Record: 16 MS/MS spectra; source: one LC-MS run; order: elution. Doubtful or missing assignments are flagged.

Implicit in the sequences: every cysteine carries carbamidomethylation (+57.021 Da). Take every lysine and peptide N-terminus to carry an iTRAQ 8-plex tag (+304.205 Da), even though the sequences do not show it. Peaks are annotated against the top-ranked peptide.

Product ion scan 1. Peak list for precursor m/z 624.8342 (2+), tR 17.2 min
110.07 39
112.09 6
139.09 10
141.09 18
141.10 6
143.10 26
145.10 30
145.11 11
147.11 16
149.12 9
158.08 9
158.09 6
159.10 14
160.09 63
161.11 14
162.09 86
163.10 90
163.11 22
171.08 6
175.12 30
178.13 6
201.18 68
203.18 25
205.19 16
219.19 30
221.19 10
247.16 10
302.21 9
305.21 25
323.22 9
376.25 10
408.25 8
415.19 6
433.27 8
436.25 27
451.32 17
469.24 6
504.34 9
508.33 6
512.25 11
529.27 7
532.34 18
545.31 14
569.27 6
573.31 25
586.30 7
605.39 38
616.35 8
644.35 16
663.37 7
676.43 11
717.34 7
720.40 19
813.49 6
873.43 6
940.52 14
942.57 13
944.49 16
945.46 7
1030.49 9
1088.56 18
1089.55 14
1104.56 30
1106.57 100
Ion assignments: 175.12 = y1 +R, 529.27 = y5, 586.30 = y6 +G, 717.34 = y7 +M, 873.43 = y9 +GV, 376.25 = b1 +A, 433.27 = b2 +G, 532.34 = b3 +V, 663.37 = b4 +M, 720.40 = b5 +G, 158.09 = y1-NH3, 415.19 = y4-NH3, 512.25 = y5-NH3, 569.27 = y6-NH3, 504.34 = a3, 112.09 = R-NH3 immonium, 305.21 = intact tag
Assignment: AGVMGPP[Oxidation]GSR
Probability correct: 0.40
Not ruled out: something else (0.60)

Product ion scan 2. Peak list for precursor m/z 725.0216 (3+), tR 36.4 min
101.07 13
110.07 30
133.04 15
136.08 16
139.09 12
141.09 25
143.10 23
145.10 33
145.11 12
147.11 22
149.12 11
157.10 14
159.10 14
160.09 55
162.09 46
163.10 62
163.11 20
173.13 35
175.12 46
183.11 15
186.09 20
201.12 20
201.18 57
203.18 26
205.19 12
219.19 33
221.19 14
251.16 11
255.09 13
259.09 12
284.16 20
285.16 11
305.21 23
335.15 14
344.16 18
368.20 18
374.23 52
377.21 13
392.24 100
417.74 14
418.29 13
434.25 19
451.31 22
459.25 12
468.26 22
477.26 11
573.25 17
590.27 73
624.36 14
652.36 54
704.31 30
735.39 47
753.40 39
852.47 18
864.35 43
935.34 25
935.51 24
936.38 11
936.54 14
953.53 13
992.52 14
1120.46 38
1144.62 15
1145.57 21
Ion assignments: 175.12 = y1 +R, 335.15 = y2 +C, 590.27 = y5 +PSA, 704.31 = y6 +N, 864.35 = y7 +C, 1120.46 = y10 +GQA, 392.24 = b1 +S, 652.36 = b3 +PY, 753.40 = b4 +T, 852.47 = b5 +V, 953.53 = b6 +T, 573.25 = y5-NH3, 735.39 = b4-H2O, 935.51 = b6-H2O, 624.36 = a3, 285.16 = int VGQ, 101.07 = Q immonium, 133.04 = C(cam) immonium, 136.08 = Y immonium
Assignment: SPYTVTVGQACNPSACR as its M+1 isotope
Probability correct: 0.99
Formula: C83[13C]7H146N27[15N]O30S2
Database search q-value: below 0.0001

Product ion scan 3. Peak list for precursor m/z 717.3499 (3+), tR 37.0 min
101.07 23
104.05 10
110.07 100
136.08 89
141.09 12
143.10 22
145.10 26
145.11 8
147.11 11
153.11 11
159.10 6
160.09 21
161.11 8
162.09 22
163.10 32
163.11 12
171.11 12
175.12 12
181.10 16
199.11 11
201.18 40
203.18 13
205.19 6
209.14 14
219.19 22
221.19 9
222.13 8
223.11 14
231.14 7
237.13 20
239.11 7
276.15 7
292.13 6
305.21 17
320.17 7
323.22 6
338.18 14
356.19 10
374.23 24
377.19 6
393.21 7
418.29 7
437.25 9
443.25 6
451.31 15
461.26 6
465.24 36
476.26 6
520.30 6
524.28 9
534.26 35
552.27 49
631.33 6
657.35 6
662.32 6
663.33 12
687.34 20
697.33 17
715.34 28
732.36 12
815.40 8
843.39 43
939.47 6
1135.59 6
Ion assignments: 356.19 = y3 +HVT, 465.24 = b1 +C, 552.27 = b2 +S, 715.34 = b3 +Y, 843.39 = b4 +Q, 338.18 = y3-H2O, 534.26 = b2-H2O, 697.33 = b3-H2O, 437.25 = a1, 524.28 = a2, 687.34 = a3, 815.40 = a4, 171.11 = int PT-CO, 181.10 = int PT-H2O, 199.11 = int PT, 209.14 = int VH-CO, 237.13 = int VH, 239.11 = int HT, 292.13 = int YQ, 101.07 = Q immonium, 104.05 = M immonium, 110.07 = H immonium, 136.08 = Y immonium, 305.21 = intact tag
Assignment: CSYQPTMEGVHTVHVT
Probability correct: 0.55
Not ruled out: something else (0.45)

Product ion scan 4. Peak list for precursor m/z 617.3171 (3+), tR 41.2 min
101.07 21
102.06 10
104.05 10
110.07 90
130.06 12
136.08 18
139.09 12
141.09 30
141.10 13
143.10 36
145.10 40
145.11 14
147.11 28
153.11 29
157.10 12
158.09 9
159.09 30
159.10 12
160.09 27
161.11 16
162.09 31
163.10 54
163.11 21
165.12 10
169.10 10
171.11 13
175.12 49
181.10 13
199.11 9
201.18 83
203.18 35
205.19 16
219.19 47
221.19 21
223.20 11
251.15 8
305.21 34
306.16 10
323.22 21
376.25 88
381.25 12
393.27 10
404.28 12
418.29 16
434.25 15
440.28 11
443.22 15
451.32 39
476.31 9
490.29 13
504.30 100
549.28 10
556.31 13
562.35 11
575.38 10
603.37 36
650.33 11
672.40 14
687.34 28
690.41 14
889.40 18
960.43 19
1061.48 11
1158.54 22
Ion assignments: 175.12 = y1 +R, 306.16 = y2 +M, 443.22 = y3 +H, 556.31 = y4 +L, 687.34 = y5 +M, 889.40 = y7 +SD, 960.43 = y8 +A, 1061.48 = y9 +T, 1158.54 = y10 +P, 376.25 = b1 +A, 504.30 = b2 +Q, 603.37 = b3 +V, 690.41 = b4 +S, 158.09 = y1-NH3, 672.40 = b4-H2O, 476.31 = a2, 575.38 = a3, 101.07 = Q immonium, 104.05 = M immonium, 110.07 = H immonium
Assignment: AQVSPTASDMLHMR as its M+2 isotope
Probability correct: 0.99
Formula: C70[13C]7H130N23[15N]O24S2
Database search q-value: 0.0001

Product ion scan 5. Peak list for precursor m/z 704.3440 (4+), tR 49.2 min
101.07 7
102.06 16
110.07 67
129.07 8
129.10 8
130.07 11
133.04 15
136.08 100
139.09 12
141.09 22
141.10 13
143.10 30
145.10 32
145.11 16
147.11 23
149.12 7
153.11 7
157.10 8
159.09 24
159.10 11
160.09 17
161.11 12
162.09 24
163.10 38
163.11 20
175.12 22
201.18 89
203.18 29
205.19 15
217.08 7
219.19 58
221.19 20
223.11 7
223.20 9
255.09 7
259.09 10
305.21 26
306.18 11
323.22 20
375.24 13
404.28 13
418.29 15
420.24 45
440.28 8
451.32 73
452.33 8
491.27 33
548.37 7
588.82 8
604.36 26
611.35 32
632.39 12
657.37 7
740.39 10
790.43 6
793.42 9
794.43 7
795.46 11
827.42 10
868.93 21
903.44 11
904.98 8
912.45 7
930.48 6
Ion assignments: 451.32 = y1 +K, 611.35 = y2 +C, 306.18 = y2++, 740.39 = y3 +E, 827.42 = y4 +S, 420.24 = b1 +D, 491.27 = b2 +A, 604.36 = b3 +I, 790.43 = b4 +W, 588.82 = b7++ +TER, 868.93 = b12++, 912.45 = b13++ +S, 903.44 = b13-H2O++, 102.06 = E immonium, 133.04 = C(cam) immonium, 136.08 = Y immonium, 159.09 = W immonium, 305.21 = intact tag
Assignment: DAIWTERPFNSDSYSECK as its M+1 isotope
Probability correct: 0.98
Formula: C109[13C]14H185N31[15N]2O40S
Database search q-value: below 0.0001

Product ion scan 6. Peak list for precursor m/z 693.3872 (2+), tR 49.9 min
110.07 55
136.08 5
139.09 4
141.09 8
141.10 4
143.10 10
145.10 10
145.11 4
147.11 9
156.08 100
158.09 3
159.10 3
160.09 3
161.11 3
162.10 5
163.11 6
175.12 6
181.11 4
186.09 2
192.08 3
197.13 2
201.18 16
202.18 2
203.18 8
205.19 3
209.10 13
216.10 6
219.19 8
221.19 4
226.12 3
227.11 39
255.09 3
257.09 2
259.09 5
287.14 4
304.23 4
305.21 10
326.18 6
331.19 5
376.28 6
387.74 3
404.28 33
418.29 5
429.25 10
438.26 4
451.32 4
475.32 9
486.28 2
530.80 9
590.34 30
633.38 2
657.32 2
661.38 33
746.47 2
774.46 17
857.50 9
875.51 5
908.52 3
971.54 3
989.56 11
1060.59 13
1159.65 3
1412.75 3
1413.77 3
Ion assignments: 156.08 = y1 +H, 227.11 = y2 +A, 326.18 = y3 +V, 404.28 = b1 +V, 475.32 = b2 +A, 590.34 = b3 +D, 661.38 = b4 +A, 774.46 = b5 +L, 875.51 = b6 +T, 989.56 = b7 +N, 1060.59 = b8 +A, 1159.65 = b9 +V, 209.10 = y2-H2O, 857.50 = b6-H2O, 971.54 = b7-H2O, 376.28 = a1, 633.38 = a4, 746.47 = a5, 158.09 = int NA-CO, 186.09 = int NA, 216.10 = int TN, 287.14 = int TNA, 110.07 = H immonium, 305.21 = intact tag
Assignment: VADALTNAVAH
Probability correct: 0.99
Formula: C53[13C]7H100N17[15N]O19
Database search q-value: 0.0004
Specificity: one end was not made by the enzyme

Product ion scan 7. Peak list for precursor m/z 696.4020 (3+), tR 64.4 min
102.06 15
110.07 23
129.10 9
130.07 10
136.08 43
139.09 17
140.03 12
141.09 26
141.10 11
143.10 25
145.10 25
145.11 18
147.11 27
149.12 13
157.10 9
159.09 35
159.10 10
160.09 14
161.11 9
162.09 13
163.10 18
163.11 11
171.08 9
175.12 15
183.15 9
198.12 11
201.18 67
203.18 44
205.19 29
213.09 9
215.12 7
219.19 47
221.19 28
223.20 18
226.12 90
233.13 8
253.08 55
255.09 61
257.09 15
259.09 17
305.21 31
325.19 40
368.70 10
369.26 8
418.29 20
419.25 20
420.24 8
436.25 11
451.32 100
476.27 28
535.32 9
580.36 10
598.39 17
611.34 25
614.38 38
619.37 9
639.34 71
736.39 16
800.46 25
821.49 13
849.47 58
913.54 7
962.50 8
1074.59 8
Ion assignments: 451.32 = y1 +K, 614.38 = y2 +Y, 800.46 = y3 +W, 913.54 = y4 +I, 619.37 = y7++ +PQV, 419.25 = b1 +N, 476.27 = b2 +G, 639.34 = b3 +Y, 736.39 = b4 +P, 849.47 = b5 +I, 1074.59 = b7 +PQ, 611.34 = a3, 325.19 = int PQV, 436.25 = int PIPQ, 535.32 = int PIPQV, 136.08 = Y immonium, 159.09 = W immonium
Assignment: NGYPIPQVIWYK as its M+1 isotope
Probability correct: 0.99
Formula: C87[13C]14H152N22[15N]2O23
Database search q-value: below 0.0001

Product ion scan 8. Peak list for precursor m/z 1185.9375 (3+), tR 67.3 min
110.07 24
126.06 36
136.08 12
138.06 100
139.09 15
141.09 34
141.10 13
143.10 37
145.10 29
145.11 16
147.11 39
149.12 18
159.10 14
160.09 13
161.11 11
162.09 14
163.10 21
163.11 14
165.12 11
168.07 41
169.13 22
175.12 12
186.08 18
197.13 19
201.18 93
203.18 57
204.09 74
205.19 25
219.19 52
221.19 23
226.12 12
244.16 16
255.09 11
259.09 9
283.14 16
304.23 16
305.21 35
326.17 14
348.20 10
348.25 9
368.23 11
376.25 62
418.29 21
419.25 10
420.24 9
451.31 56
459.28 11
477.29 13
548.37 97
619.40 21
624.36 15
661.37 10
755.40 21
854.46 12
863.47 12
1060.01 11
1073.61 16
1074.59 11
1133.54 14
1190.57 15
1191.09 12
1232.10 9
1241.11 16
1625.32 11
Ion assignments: 451.31 = y1 +K, 548.37 = y2 +P, 619.40 = y3 +A, 1073.61 = y7, 376.25 = b1 +A, 477.29 = b2 +T, 624.36 = b3 +F, 755.40 = b4 +M, 854.46 = b5 +V, 1060.01 = b16++, 1133.54 = b17++ +F, 459.28 = b2-H2O, 1232.10 = b19-NH3++, 348.25 = a1, 326.17 = int PVE, 136.08 = Y immonium, 305.21 = intact tag
Assignment: ATFMVGSYGPRPEEYEFLTPVEEAPK as its M+3 isotope
Probability correct: 0.90
Formula: C149[13C]14H246N36[15N]2O48S
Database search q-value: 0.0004

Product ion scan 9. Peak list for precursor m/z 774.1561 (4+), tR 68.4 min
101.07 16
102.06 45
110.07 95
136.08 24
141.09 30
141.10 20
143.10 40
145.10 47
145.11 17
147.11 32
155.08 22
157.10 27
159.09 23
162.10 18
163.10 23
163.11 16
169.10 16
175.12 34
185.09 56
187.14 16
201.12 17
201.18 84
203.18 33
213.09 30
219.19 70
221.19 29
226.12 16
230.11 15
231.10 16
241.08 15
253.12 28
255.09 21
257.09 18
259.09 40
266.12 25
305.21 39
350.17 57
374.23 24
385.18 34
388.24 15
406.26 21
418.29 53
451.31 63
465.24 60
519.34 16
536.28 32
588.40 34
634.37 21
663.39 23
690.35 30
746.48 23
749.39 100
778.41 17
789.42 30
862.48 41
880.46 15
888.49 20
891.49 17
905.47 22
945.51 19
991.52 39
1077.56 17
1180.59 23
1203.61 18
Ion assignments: 385.18 = y3 +HQT, 880.46 = y13++, 406.26 = b1 +T, 519.34 = b2 +I, 634.37 = b3 +D, 749.39 = b4 +D, 862.48 = b5 +L, 991.52 = b6 +E, 102.06 = y1-H2O, 230.11 = y2-H2O, 231.10 = y2-NH3, 1203.61 = b8-H2O, 101.07 = Q immonium, 110.07 = H immonium, 305.21 = intact tag
Assignment: TIDDLEETLASAKEENVEIHQT
Probability correct: 0.90
Formula: C118[13C]14H217N33[15N]2O49
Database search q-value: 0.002
Specificity: one end was not made by the enzyme

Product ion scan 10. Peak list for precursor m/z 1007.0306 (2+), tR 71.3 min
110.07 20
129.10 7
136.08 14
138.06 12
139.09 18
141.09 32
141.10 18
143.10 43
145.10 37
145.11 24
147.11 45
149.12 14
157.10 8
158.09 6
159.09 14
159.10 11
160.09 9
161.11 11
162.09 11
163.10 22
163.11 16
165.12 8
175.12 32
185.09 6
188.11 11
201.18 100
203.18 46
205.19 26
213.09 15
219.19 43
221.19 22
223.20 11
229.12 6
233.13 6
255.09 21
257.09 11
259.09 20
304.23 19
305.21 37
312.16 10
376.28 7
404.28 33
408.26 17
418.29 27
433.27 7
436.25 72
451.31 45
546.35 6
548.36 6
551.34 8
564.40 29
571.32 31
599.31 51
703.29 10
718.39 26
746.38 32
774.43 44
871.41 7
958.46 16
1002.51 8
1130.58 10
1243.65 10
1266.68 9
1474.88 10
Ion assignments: 451.31 = y1 +K, 564.40 = y2 +I, 1266.68 = y8, 436.25 = b1 +M, 599.31 = b2 +Y, 746.38 = b3 +F, 958.46 = b5 +PD, 408.26 = a1, 571.32 = a2, 718.39 = a3, 312.16 = int PDV, 703.29 = int PDVEFD, 136.08 = Y immonium, 305.21 = intact tag
Assignment: MYFPDVEFDIK as its M+1 isotope
Probability correct: 0.99
Formula: C81[13C]14H142N18[15N]2O25S
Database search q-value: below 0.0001

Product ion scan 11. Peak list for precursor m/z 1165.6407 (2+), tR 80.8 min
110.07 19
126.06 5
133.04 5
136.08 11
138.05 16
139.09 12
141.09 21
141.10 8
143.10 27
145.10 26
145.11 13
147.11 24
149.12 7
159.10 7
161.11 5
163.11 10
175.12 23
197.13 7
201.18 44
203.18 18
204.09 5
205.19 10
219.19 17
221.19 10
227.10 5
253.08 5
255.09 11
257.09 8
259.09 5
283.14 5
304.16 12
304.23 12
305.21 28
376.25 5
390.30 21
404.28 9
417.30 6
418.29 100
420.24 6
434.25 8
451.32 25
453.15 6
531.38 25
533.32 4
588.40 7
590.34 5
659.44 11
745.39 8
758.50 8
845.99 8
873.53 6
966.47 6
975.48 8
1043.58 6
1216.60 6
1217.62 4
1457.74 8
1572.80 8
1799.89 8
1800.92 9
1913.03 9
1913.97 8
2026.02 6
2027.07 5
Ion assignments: 175.12 = y1 +R, 304.16 = y2 +E, 745.39 = y6, 975.48 = y8 +TQ[Deamidated], 1216.60 = y10 +QL, 1457.74 = y12 +QI, 1572.80 = y13 +D, 1799.89 = y16 +GAV, 1913.03 = y17 +I, 418.29 = b1 +I, 531.38 = b2 +I, 588.40 = b3 +G, 659.44 = b4 +A, 758.50 = b5 +V, 873.53 = b6 +D, 390.30 = a1, 305.21 = intact tag
Assignment: IIGAVDQIQLTQ[Deamidated]AQLEER
Probability correct: 0.75
Not ruled out: IIGAVDQIQ[Deamidated]LTQAQLEER (0.10); IIGAVDQIQLTQAQ[Deamidated]LEER (0.05)
The site of the modification is ambiguous.

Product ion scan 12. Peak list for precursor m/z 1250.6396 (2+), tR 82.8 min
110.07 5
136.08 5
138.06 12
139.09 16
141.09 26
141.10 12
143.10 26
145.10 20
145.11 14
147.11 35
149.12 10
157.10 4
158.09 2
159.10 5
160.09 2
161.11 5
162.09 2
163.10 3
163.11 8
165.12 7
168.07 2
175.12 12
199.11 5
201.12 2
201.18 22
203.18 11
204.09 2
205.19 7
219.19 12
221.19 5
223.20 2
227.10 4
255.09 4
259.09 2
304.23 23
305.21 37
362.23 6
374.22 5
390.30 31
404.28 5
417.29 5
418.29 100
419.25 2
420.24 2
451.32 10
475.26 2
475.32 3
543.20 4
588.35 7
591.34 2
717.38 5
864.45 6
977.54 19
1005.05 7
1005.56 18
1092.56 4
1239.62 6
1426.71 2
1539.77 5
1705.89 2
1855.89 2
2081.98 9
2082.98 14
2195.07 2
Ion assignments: 175.12 = y1 +R, 374.22 = y4 +GAA, 475.26 = y5 +T, 588.35 = y6 +L, 717.38 = y7 +E, 864.45 = y8 +F, 977.54 = y9 +I, 1092.56 = y10 +D, 1239.62 = y11 +F, 1539.77 = y14 +NSV, 1855.89 = y18, 2081.98 = y20 +PE, 418.29 = b1 +I, 158.09 = y1-NH3, 390.30 = a1, 543.20 = int PESGGD, 305.21 = intact tag, 2082.98 = y20 iso1
Assignment: IPESGGDNSVFDIFELTGAAR as its M+1 isotope
Probability correct: 0.99
Formula: C103[13C]7H171N28[15N]O37
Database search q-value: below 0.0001

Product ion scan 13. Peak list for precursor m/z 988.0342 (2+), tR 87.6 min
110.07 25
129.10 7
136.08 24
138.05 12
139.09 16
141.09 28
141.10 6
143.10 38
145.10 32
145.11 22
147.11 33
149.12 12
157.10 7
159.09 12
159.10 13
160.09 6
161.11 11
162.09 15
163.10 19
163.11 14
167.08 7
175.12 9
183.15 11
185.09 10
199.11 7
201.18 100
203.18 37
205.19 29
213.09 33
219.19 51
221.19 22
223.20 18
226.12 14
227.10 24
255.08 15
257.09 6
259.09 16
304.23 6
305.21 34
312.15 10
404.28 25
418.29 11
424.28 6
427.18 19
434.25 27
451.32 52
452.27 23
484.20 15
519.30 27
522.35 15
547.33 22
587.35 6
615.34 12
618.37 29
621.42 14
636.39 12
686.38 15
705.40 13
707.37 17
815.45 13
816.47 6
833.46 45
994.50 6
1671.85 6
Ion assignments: 451.32 = y1 +K, 621.42 = y3 +GL, 404.28 = b1 +V, 519.30 = b2 +D, 707.37 = b4 +GM, 994.50 = b7 +VGM, 305.21 = intact tag
Assignment: VDGMVGMLMDGLK as its M+1 isotope
Probability correct: 0.70
Not ruled out: something else (0.30)

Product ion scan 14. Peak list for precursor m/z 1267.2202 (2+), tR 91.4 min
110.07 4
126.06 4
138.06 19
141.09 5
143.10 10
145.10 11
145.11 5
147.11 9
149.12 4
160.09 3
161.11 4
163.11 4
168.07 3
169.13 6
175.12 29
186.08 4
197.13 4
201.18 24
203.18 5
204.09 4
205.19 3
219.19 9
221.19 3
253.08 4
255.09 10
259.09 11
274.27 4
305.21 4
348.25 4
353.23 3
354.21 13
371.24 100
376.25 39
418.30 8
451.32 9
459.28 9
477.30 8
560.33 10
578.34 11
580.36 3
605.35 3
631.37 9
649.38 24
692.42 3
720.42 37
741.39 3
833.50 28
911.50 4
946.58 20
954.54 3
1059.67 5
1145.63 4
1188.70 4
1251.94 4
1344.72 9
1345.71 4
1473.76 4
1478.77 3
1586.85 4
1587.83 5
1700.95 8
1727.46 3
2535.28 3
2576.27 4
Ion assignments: 175.12 = y1 +R, 371.24 = y3 +PV, 1145.63 = y11, 1344.72 = y13 +AQ, 1473.76 = y14 +E, 1586.85 = y15 +L, 376.25 = b1 +A, 477.30 = b2 +T, 578.34 = b3 +T, 649.38 = b4 +A, 720.42 = b5 +A, 833.50 = b6 +L, 946.58 = b7 +L, 1059.67 = b8 +L, 1188.70 = b9 +E, 353.23 = y3-H2O, 354.21 = y3-NH3, 459.28 = b2-H2O, 560.33 = b3-H2O, 631.37 = b4-H2O, 348.25 = a1, 692.42 = a5, 169.13 = int PV-CO, 197.13 = int PV
Assignment: ATTAALLLEAQAATGFLVDPVR as its M+1 isotope
Probability correct: 0.99
Formula: C107[13C]7H190N29[15N]O34
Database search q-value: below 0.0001

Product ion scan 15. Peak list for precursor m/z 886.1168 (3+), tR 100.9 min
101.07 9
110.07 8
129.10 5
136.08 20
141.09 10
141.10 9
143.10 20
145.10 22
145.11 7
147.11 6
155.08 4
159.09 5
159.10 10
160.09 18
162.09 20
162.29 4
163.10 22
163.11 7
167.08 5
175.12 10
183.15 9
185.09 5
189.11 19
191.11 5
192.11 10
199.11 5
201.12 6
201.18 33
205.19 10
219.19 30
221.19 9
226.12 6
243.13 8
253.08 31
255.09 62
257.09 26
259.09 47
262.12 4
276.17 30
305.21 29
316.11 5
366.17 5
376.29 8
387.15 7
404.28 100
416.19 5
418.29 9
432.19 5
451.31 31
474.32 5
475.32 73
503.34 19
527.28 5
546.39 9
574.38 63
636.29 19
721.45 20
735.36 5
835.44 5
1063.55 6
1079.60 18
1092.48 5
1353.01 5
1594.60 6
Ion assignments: 175.12 = y1 +R, 276.17 = y2 +T, 636.29 = y6, 735.36 = y7 +V, 1092.48 = y10 +DNQ, 404.28 = b1 +V, 503.34 = b2 +V, 1079.60 = b8, 376.29 = a1, 262.12 = int GFG, 101.07 = Q immonium, 305.21 = intact tag
Assignment: VVISGFGDPLICDNQVSTGDTR as its M+2 isotope
Probability correct: 0.85
Not ruled out: something else (0.15)
Formula: C106[13C]7H184N31[15N]O39S
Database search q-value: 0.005

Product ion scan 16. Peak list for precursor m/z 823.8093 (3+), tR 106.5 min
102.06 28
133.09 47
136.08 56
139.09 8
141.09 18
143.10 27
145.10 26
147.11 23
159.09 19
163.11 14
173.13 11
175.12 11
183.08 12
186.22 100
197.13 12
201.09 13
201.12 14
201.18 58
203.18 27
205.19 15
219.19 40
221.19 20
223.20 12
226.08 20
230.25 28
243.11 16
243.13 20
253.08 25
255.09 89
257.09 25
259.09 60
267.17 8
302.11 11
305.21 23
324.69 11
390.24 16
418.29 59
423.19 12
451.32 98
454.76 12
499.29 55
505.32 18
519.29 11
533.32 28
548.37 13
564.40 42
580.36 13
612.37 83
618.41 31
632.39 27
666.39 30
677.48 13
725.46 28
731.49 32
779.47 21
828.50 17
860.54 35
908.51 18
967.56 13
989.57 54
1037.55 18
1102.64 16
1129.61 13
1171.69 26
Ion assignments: 451.32 = y1 +K, 564.40 = y2 +L, 418.29 = b1 +L, 533.32 = b2 +D, 632.39 = b3 +V, 828.50 = b5 +PV, 1129.61 = b7 +WD, 505.32 = a2, 102.06 = E immonium, 159.09 = W immonium, 305.21 = intact tag
Assignment: LDVPVWDVEATLNFLK as its M+2 isotope
Probability correct: 0.75
Not ruled out: something else (0.25)

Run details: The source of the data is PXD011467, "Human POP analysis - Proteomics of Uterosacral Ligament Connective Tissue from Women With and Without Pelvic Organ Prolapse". Source species: Homo sapiens. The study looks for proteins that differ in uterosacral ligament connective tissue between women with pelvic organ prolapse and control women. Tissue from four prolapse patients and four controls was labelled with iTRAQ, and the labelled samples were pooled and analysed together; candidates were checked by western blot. Conditions of this sample: material: uterosacral ligament connective tissue. Protein cleavage by trypsin. Which instrument? Q Exactive.